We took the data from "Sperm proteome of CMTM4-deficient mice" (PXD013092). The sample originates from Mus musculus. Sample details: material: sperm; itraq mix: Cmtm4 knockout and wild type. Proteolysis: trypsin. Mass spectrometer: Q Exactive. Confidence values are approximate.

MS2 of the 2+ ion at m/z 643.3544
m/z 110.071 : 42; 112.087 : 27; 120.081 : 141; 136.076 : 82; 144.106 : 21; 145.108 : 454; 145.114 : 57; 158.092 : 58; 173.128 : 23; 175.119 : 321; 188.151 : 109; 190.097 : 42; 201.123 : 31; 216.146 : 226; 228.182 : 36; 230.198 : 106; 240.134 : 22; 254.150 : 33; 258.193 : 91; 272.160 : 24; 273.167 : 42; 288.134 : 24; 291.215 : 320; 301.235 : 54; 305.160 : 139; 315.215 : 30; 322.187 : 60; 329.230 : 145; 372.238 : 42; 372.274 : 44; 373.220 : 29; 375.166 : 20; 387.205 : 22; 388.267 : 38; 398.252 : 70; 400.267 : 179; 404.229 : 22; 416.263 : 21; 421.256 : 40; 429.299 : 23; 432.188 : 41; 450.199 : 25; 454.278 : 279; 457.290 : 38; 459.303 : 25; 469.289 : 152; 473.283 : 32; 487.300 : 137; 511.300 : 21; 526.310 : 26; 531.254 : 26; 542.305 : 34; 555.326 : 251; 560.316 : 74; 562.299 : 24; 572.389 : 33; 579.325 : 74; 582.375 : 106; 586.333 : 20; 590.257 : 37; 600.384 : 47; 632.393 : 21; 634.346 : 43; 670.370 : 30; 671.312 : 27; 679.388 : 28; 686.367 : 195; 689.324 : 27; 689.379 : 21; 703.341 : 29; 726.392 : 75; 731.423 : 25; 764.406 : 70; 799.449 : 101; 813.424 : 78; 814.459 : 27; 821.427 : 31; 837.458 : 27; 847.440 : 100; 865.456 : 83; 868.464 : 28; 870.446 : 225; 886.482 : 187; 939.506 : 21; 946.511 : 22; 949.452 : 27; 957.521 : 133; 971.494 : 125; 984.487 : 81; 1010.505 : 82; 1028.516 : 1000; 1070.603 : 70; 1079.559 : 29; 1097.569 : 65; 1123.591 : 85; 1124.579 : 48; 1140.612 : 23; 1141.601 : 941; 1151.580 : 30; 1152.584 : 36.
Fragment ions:
mz,ion
175.119,y1 +R
322.187,y2 +F
421.256,y3 +V
579.325,y5 +GT
726.392,y6 +F
813.424,y7 +S
870.446,y8 +G
971.494,y9 +T
1028.516,y10 +G
258.193,b1 +[iTRAQ4plex]-I
315.215,b2 +G
416.263,b3 +T
473.283,b4 +G
560.316,b5 +S
764.406,b7 +FG
865.456,b8 +T
158.092,y1-NH3
305.160,y2-NH3
404.229,y3-NH3
562.299,y5-NH3
1010.505,y10-H2O
398.252,b3-H2O
542.305,b5-H2O
689.379,b6-H2O
847.440,b8-H2O
946.511,b9-H2O
230.198,a1
388.267,a3
837.458,a8
634.346,precursor-H2O^2
112.087,imm(R-NH3)
120.081,imm(F)
145.108,whole tag
Candidate: [iTRAQ4plex]-IGTGSFGTVFR
Match confidence: 99%
PTMs: an iTRAQ 4-plex tag on the N-terminus
Chemical formula: C56[13C]3H92N15[15N]O16
Theoretical neutral mass: 1284.6948 Da
Mass error: -0.4 ppm
Share of listed intensity explained: 42%
Bond coverage: 10 of 10
From protein: Serine/threonine-protein kinase A-Raf (Araf, P04627)
Position in protein: 314-324
Organism: Mus musculus